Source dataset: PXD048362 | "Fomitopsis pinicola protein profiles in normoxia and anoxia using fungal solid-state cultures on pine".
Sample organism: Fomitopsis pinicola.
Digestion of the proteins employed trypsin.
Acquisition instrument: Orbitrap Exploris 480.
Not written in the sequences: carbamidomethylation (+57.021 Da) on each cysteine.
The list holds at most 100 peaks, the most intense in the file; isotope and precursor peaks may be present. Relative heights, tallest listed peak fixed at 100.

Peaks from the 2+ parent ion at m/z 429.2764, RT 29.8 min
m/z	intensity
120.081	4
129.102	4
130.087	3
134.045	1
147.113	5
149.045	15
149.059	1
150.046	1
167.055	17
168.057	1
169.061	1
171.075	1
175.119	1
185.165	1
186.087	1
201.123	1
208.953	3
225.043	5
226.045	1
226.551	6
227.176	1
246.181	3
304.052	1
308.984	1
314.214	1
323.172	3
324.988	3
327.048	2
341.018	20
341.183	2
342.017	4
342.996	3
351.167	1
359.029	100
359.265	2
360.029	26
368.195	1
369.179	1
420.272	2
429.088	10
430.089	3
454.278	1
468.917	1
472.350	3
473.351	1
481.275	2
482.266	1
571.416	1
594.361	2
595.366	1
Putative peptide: QGTVILVK
Confidence in the match: good, 90%
Other contenders: n/a
PTMs: none; Formula: C39H72N10O11; Precursor error: +0.1 ppm; Matched intensity: 11%; Residues whose order the peaks leave open: Q1-G2
Fragment annotation: 147.113 y1, 246.181 y2, 359.265 y3, 472.350 y4, 571.416 y5, 186.087 b2, 129.102 y1-H2O, 130.087 y1-NH3, 368.195 b4-H2O, 369.179 b4-NH3, 481.275 b5-H2O, 482.266 b5-NH3, 594.361 b6-H2O, 420.272 parent-H2O++, 473.351 y4 isotope, 595.366 b6-H2O isotope